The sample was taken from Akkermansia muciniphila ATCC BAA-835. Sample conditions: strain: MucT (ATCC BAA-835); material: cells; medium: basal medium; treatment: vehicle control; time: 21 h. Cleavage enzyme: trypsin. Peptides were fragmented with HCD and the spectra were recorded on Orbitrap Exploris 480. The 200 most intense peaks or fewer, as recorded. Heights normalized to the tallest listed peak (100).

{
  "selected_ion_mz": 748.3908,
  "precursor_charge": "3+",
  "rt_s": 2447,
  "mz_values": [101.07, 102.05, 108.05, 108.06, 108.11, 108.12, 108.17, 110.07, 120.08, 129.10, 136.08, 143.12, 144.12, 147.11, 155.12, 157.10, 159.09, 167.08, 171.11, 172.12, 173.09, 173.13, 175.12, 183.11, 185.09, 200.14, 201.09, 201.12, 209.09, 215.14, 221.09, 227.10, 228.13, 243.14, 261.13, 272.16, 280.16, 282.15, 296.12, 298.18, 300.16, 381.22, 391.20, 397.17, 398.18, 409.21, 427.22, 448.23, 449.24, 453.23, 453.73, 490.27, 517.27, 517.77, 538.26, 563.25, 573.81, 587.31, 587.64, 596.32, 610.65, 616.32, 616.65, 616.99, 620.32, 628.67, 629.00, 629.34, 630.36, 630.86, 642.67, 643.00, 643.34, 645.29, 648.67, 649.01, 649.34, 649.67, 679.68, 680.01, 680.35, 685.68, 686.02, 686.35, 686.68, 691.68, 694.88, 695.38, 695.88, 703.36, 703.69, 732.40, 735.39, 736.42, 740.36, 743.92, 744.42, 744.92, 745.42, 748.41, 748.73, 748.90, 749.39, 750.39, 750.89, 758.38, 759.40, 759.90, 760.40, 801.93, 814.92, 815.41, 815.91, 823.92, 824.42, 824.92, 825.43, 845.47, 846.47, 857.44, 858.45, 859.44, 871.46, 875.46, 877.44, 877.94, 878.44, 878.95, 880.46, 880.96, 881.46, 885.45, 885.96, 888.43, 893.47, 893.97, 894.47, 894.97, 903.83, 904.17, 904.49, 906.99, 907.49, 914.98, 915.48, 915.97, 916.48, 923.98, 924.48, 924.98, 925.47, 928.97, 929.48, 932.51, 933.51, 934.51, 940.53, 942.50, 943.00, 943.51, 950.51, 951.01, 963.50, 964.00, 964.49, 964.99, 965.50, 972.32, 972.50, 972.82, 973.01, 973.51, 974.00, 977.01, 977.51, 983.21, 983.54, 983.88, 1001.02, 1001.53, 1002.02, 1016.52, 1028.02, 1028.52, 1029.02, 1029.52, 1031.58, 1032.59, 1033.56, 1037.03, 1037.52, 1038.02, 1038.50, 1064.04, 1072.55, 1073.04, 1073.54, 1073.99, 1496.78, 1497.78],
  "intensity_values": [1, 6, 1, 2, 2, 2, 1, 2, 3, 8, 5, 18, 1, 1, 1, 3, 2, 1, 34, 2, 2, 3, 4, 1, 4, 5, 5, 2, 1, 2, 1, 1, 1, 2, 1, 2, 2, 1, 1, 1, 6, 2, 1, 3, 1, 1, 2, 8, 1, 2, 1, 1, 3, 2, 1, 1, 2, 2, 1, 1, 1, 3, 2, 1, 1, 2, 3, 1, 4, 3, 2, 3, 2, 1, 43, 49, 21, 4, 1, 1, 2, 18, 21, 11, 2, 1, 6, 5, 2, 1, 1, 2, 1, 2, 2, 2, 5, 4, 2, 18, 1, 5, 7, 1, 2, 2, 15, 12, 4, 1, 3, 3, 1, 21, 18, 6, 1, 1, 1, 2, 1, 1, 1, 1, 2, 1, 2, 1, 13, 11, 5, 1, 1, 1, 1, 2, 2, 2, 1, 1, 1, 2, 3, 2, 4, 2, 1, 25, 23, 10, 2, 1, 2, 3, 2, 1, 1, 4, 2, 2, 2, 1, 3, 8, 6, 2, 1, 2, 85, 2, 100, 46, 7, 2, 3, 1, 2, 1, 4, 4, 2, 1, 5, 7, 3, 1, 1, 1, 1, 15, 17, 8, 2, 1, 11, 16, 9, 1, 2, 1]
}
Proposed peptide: VAEPSLEEELLKWRDAAMR (confidence 99%)
Calculated monoisotopic mass: 2242.1416 Da; Precursor error: +4.0 ppm; Explained intensity: 70%; Species: Akkermansia muciniphila; Stretches of unproven order: W13-D15, A16-M18
Peaks accounted for: y1 = 175.12; y4 = 448.23; y7(2+) = 453.23; y8(2+) = 517.27; y9(2+) = 573.81; y10(2+) = 630.36; y11(2+) = 694.88; y12(2+) = 759.40; y13(2+) = 823.92; y14(2+) = 880.46; y15(2+) = 923.98; y16(2+) = 972.50; y16(3+) = 648.67; y17(2+) = 1037.03; y17(3+) = 691.68; y18(2+) = 1072.55; b2 = 171.11; b3 = 300.16; y12-NH3(2+) = 750.89; y13-H2O(2+) = 814.92; y14-H2O(2+) = 871.46; y16-H2O(2+) = 963.50; y16-NH3(2+) = 964.00; y17-H2O(2+) = 1028.02; y18-NH3(2+) = 1064.04; b3-H2O = 282.15; a2 = 143.12; a3 = 272.16; internal PS-CO = 157.10; internal PS-H2O = 167.08; internal AE-CO = 173.09; internal SL-CO = 173.13; internal PS = 185.09; internal AE = 201.09; internal SL = 201.12; internal EP-H2O = 209.09; internal EP = 227.10; internal PSL-H2O = 280.16; internal PSL = 298.18; internal EPSL = 427.22; E immonium = 102.05; W immonium = 159.09; a2 isotope = 144.12; b2 isotope = 172.12; y4 isotope = 449.24; y7(2+) isotope = 453.73; y8(2+) isotope = 517.77; y10(2+) isotope = 630.86; y16(3+) isotope = 649.01; y16(3+) 2nd isotope = 649.34; y16(3+) 3rd isotope = 649.67; y11(2+) isotope = 695.38; y11(2+) 2nd isotope = 695.88; y12(2+) isotope = 759.90; y12(2+) 2nd isotope = 760.40; y13(2+) isotope = 824.42; y13(2+) 2nd isotope = 824.92; y13(2+) 3rd isotope = 825.43; y14(2+) isotope = 880.96; y14(2+) 2nd isotope = 881.46; y15(2+) isotope = 924.48; y15(2+) 2nd isotope = 924.98; y16-NH3(2+) isotope = 964.49; y16-NH3(2+) 2nd isotope = 964.99; y16(2+) isotope = 973.01; y16(2+) 2nd isotope = 973.51; y16(2+) 3rd isotope = 974.00; y17-H2O(2+) isotope = 1028.52; y17-H2O(2+) 2nd isotope = 1029.02; y17-H2O(2+) 3rd isotope = 1029.52; y17(2+) isotope = 1037.52; y17(2+) 2nd isotope = 1038.02
Apparently also in the isolation window: SGKEQDIVLNMFKFDVPPSDPGTSLVSLSDRNLK [z=5] - y1 = 147.11; b6 = 645.29; y6 = 732.40; b8 = 857.44; y8 = 932.51; y9 = 1031.58